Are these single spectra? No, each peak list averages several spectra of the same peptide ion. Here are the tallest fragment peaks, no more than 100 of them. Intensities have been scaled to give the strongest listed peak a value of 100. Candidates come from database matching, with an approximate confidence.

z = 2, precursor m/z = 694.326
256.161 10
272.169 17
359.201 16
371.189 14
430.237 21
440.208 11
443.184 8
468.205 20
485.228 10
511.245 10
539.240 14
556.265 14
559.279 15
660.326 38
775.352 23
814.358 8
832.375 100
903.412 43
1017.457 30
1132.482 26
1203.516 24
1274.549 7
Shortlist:
* LAADNAGDTEASPR [very high, 99%]
Theoretical neutral mass: 1386.6375 Da | Residues whose order the peaks leave open: P13-R14
Peak labels: 272.169 (y2), 359.201 (y3), 430.237 (y4), 559.279 (y5), 660.326 (y6), 775.352 (y7), 832.375 (y8), 903.412 (y9), 1017.457 (y10), 1132.482 (y11), 1203.516 (y12), 1274.549 (y13), 256.161 (b3), 371.189 (b4), 485.228 (b5), 556.265 (b6), 814.358 (y8-H2O), 468.205 (b5-NH3), 539.240 (b6-NH3)

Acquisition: The sample derives from Zea mays. The data were collected using CID fragmentation.